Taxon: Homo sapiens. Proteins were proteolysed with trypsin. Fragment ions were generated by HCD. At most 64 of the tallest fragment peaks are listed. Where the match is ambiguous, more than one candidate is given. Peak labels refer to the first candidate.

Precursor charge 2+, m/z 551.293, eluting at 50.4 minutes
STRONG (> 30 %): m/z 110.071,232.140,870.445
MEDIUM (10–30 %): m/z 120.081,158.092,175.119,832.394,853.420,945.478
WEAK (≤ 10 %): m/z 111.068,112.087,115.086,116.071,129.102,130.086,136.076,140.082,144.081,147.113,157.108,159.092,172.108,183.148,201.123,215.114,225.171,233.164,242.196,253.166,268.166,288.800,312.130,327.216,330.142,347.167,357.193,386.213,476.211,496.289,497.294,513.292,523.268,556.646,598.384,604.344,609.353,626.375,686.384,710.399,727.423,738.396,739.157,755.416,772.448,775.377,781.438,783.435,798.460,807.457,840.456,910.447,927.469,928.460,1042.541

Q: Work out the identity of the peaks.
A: 175.119 y1, 232.140 y2, 347.167 y3, 476.211 y4, 775.377 y6, 832.394 y7, 945.478 y8, 327.216 b3, 513.292 b4, 626.375 b5, 755.416 b6, 870.445 b7, 927.469 b8, 157.108 y1-H2O, 158.092 y1-NH3, 215.114 y2-NH3, 330.142 y3-NH3, 928.460 y8-NH3, 253.166 b2-NH3, 609.353 b5-NH3, 738.396 b6-NH3, 853.420 b7-NH3, 910.447 b8-NH3, 242.196 a2, 598.384 a5, 727.423 a6, 357.193 int. LGW, 112.087 R-NH3 immonium, 159.092 W immonium

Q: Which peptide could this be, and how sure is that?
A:
1. RLGWLEDGR [secure]

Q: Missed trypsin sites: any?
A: The enzyme failed to cut after R1, giving a count of 1.

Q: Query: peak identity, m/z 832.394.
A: The ion observed at m/z 832.394 is y7. It represents the last 7 residues (GWLEDGR), charge 1+.

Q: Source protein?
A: Peroxisomal acyl-coenzyme A oxidase 2 (ACOX2, Q99424), residues 93 to 101.

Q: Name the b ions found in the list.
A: b3, b4, b5, b6, b7 and b8.